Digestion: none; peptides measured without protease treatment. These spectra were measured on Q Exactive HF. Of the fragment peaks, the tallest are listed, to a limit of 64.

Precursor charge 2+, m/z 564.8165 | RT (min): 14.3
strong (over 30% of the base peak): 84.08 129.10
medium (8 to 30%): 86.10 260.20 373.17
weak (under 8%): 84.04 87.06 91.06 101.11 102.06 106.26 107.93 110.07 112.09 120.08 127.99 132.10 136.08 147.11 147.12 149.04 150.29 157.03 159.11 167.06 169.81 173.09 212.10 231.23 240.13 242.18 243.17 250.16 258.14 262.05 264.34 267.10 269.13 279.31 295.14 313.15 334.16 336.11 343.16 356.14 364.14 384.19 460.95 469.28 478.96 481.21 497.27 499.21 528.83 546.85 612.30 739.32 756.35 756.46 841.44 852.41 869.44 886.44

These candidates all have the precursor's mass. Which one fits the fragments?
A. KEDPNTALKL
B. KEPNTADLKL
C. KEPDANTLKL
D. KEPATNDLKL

Answer: A
b and y ion matches: 8 for A, 5 for B, 5 for C and 5 for D.

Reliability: 0.99
Labelled peaks: 132.10 -> y1 | 260.20 -> y2 | 756.46 -> y7 | 258.14 -> b2 | 373.17 -> b3 | 343.16 -> b6 2+ | 756.35 -> b7 | 869.44 -> b8 | 242.18 -> y2-H2O | 243.17 -> y2-NH3 | 240.13 -> b2-H2O | 356.14 -> b3-NH3 | 334.16 -> b6-H2O 2+ | 739.32 -> b7-NH3 | 852.41 -> b8-NH3 | 101.11 -> a1 | 841.44 -> a8 | 295.14 -> int PNT-H2O | 313.15 -> int PNT | 384.19 -> int PNTA | 497.27 -> int PNTAL | 84.04 -> E-H2O immonium | 84.08 -> K-NH3 immonium | 86.10 -> L/I immonium | 87.06 -> N immonium | 102.06 -> E immonium